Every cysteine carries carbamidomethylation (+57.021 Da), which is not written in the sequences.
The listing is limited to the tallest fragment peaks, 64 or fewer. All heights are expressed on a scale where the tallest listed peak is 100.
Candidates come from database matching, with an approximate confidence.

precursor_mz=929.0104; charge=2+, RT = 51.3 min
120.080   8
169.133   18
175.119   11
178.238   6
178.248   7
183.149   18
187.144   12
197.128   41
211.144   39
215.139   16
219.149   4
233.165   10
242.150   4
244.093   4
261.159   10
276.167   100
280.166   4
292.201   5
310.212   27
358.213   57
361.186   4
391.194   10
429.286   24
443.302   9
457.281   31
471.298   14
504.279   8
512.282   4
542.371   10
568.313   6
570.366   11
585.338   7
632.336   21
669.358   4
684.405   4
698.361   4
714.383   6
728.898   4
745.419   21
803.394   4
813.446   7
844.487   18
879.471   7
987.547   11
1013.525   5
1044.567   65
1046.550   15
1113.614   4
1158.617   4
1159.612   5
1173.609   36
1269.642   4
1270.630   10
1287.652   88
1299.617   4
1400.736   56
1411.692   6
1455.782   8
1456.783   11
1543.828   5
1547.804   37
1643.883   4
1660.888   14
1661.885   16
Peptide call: VPLFINEGE[Methyl]VIQIDTR
Estimated probability: 0.90
Modifications: methylation on E9; Mass error: +1.0 ppm; Intensity explained: 85%; Bonds covered: 15 of 15; Species: Prevotella intermedia; Observed mass: 1856.006 Da; Stretches of unproven order: none
Peak assignments:
120.08 imm F
169.13 a2
175.12 y1
183.15 int(PL-CO)
197.13 b2
211.14 int(PL)
233.17 int(LF-CO)
242.15 int(IQ)
244.09 int(NE)
261.16 int(LF)
276.17 y2
292.20 b3-H2O
310.21 b3
358.21 int(PLF)
391.19 y3
429.29 a4
457.28 b4
471.30 int(PLFI)
504.28 y4
542.37 a5
570.37 b5
585.34 int(PLFIN)
632.34 y5
684.41 b6
714.38 int(PLFINE)
745.42 y6
813.45 b7
844.49 y7
879.47 y15++
987.55 y8
1013.53 b9
1044.57 y9
1173.61 y10
1269.64 y11-H2O
1270.63 y11-NH3
1287.65 y11
1400.74 y12
1547.80 y13
1660.89 y14
1661.89 y14 isotope

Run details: Source species: Prevotella intermedia ATCC 25611 = DSM 20706. Sample details: strain: ATCC 25611. Protease: trypsin. Fragment spectra were generated by HCD and measured on Orbitrap Fusion Lumos.